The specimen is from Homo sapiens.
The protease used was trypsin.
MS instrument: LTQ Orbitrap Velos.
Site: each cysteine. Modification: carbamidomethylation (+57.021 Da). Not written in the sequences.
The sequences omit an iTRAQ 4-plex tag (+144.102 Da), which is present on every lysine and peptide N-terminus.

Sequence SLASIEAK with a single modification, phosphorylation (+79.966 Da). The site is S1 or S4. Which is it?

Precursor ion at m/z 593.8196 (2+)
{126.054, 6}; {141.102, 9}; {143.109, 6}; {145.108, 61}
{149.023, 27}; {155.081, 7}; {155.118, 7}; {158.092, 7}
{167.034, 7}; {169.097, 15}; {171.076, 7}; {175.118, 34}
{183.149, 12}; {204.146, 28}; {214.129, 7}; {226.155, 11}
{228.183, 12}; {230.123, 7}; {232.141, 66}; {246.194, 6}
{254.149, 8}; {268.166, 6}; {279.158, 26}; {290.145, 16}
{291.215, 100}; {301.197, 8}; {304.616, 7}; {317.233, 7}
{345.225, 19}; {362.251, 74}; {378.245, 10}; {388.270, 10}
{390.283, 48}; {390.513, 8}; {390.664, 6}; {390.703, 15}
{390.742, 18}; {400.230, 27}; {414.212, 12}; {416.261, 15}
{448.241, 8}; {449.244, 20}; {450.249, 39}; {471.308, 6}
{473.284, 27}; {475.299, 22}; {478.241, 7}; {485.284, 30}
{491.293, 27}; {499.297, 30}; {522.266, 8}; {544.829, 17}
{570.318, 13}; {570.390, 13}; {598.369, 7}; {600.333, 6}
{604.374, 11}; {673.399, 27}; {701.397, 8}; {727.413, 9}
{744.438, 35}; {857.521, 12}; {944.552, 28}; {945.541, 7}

Checked against b1 at 232.141 and b3 at 416.261: S4 fits, no fit for S1. The site of modification is S4; the peptide is SLAS(ph)IEAK.

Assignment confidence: 99%
Explained peaks: 145.108 (intact tag); 204.146 (a1); 232.141 (b1); 291.215 (y1); 317.233 (a2); 345.225 (b2); 362.251 (y2); 388.270 (a3); 416.261 (b3); 473.284 (y3-H2O); 485.284 (b4-H3PO4); 491.293 (y3); 544.829 (precursor-H3PO4 2+); 598.369 (b5-H3PO4); 604.374 (y4); 673.399 (y5-H3PO4); 727.413 (b6-H3PO4); 744.438 (y6-H3PO4); 857.521 (y7-H3PO4)